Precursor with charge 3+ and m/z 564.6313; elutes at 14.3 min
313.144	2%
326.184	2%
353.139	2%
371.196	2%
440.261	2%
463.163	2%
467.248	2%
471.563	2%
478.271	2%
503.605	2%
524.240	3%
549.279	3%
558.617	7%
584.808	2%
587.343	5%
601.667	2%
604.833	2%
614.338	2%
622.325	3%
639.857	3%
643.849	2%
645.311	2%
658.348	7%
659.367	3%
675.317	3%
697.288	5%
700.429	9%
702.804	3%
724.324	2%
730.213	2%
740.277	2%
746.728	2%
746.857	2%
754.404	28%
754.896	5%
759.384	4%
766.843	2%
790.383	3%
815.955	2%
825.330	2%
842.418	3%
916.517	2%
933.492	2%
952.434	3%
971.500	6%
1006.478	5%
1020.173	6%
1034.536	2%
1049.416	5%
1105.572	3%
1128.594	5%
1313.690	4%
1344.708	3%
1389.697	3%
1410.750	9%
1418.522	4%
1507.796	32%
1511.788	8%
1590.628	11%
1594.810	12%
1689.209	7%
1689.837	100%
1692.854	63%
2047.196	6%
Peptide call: PSPPSPIEKTPLGERS
Est. probability: 90%
Theoretical neutral mass: 1690.8890 Da
Explained intensity: 27%
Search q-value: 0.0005
Source protein: Microtubule-associated protein 1B (Map1b, P15205)
Protein positions: 1253-1268
Species: Rattus norvegicus
Marked peaks: 371.196 y7-H2O(2+); 467.248 b9(2+); 558.617 precursor-H2O(3+); 604.833 y11-H2O(2+); 614.338 b12-NH3(2+); 658.348 y6; 754.404 y14(2+); 754.896 y14(2+) isotope; 759.384 y7; 933.492 b9; 1034.536 b10; 1313.690 y12; 1410.750 y13; 1507.796 y14; 1594.810 y15

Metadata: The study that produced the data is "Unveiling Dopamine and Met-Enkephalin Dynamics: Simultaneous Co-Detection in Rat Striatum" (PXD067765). Species: Rattus norvegicus. Conditions of this sample: material: striatal slice releasate; extract: C18 microbead capture. Protease: none. Data acquired on timsTOF Pro 2.